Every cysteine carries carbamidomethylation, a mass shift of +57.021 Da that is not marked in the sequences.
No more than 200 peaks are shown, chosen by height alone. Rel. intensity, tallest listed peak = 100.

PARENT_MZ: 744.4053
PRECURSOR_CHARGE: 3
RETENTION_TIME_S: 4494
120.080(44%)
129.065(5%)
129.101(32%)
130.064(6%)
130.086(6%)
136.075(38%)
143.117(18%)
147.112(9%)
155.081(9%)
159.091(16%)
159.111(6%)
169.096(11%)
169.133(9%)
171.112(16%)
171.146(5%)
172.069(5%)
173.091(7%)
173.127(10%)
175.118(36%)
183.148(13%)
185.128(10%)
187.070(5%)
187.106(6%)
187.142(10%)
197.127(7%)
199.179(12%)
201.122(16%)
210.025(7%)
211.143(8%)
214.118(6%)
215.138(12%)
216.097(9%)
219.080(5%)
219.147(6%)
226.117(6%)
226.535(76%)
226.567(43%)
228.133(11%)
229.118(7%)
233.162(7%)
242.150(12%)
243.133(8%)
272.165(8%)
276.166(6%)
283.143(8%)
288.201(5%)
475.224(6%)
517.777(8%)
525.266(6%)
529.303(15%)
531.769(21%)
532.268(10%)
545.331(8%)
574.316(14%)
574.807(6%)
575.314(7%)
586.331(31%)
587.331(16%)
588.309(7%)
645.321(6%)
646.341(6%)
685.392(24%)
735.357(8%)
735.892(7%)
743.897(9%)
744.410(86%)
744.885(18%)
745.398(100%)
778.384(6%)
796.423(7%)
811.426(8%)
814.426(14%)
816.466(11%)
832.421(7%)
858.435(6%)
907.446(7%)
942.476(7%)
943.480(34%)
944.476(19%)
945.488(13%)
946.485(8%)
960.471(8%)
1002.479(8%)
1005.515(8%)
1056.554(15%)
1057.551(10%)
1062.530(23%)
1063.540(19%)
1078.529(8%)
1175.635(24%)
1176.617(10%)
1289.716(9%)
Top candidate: LPMVLGHEGAGIIEEVGPGVTR
Confidence: 90%
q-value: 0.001 | Observed mass: 2230.194 Da | Residues whose order the peaks leave open: L1-P2, M3-A10, P18-V20
Ions assigned:
175.118 y1
183.148 a2
211.143 b2
242.150 int(AGI)
276.166 y2
529.303 y5
531.769 b11++
532.268 b11++ isotope
586.331 y6
587.331 y6 isotope
588.309 b12++
685.392 y7
796.423 y8-H2O
814.426 y8
943.480 y9
944.476 y9 isotope
945.488 y9 2nd isotope
946.485 y9 3rd isotope
1005.515 b10
1056.554 y10
1057.551 y10 isotope
1062.530 b11
1063.540 b11 isotope
1175.635 b12

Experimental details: Conditions of this sample: material: tomb wall material. Protein cleavage by trypsin. The measurements were made on Orbitrap Exploris 480.